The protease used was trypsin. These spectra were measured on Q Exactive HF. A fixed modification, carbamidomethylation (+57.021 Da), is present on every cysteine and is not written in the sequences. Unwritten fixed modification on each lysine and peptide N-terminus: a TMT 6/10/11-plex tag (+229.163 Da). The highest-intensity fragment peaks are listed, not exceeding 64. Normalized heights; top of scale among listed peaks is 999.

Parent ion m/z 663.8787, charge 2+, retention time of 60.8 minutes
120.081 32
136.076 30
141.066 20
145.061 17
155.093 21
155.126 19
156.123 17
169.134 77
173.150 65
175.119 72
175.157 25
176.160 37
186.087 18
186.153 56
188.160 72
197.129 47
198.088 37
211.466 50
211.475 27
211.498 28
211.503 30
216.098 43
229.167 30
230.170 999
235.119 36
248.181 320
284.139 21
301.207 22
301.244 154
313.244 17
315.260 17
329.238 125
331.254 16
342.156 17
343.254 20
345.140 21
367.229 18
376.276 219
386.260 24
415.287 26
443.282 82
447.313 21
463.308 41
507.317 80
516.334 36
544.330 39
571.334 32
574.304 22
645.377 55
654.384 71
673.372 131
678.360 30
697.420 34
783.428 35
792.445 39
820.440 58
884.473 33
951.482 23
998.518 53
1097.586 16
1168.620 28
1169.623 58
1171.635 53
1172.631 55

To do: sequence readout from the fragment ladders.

Precursor m/z 663.8787, charge 2+, neutral mass 1325.743 Da.

Take water plus a proton (19.018) as the start and read the y series from the C-terminus:
y1 376.276: +357.258 = K(+229.16)
y2 507.317: +131.041 = M
y3 654.384: +147.067 = F
y4 783.428: +129.044 = E
y5 884.473: +101.045 = T
y6 998.518: +114.045 = N
Last y ion to whole peptide (MH+): 328.23 = V with the terminal +229.16

b ladder, read from the N-terminal end, beginning with a proton (1.007):
b1 329.238: +328.231 = V with the terminal +229.16
b2 443.282: +114.044 = N
b3 544.330: +101.048 = T
b4 673.372: +129.042 = E
b5 820.440: +147.068 = F
b6 951.482: +131.042 = M
The gap from the last b ion to the whole peptide (MH+, less water) is 357.26, which corresponds to K(+229.16)

The match is the peptide VNTEFMK. Its calculated mass is 1325.742 Da.

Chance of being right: 0.99
Annotation: imm. F = 120.081, tag ion = 230.170, a1 = 301.244, b1 = 329.238, NTE internal = 345.140, y1 = 376.276, a2 = 415.287, b2 = 443.282, y2 = 507.317, a3 = 516.334, b3 = 544.330, a4 = 645.377, y3 = 654.384, b4 = 673.372, y4 = 783.428, a5 = 792.445, b5 = 820.440, y5 = 884.473, b6 = 951.482, y6 = 998.518